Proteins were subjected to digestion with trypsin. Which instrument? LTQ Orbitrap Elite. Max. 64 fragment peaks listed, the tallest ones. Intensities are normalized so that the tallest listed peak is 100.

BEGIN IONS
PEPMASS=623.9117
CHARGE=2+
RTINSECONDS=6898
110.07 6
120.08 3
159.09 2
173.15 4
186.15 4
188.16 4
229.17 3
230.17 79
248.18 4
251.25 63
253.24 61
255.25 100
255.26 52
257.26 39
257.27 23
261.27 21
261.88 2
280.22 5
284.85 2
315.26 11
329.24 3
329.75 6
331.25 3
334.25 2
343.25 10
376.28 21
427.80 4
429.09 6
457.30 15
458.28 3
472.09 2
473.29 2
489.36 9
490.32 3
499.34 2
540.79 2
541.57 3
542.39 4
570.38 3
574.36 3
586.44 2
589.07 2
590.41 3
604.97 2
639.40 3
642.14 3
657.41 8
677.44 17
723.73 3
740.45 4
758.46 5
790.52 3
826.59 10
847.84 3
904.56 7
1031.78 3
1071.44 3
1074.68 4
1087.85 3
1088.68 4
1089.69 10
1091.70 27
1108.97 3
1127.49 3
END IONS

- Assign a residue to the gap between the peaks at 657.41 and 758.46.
  The separation is 101.05, consistent with threonine (T) at residue mass 101.05.

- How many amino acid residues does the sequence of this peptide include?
  Its length is 7 residues.

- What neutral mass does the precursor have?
  The value is 1245.809 Da, the product of (m/z − 1.00728) and 2.

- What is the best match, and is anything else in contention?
  (tmt)-INLSTLK(tmt) (confidence 98%)

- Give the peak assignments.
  [(230.17, "whole tag"), (315.26, "a1"), (343.25, "b1"), (376.28, "y1"), (457.30, "b2"), (489.36, "y2"), (542.39, "a3"), (570.38, "b3"), (590.41, "y3"), (639.40, "b4-H2O"), (657.41, "b4"), (677.44, "y4"), (740.45, "b5-H2O"), (758.46, "b5"), (790.52, "y5"), (904.56, "y6")]

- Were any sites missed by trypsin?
  No, none.

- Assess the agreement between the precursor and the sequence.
  Error in ppm: +2.1 (calculated m/z 623.9104).

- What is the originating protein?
  Bridge-like lipid transfer protein family member 3B (A0A3Q2CWD6), residues 25 to 31 (not unique: other genes encoding it, 3).

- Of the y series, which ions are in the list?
  y1, y2, y3, y4, y5 and y6.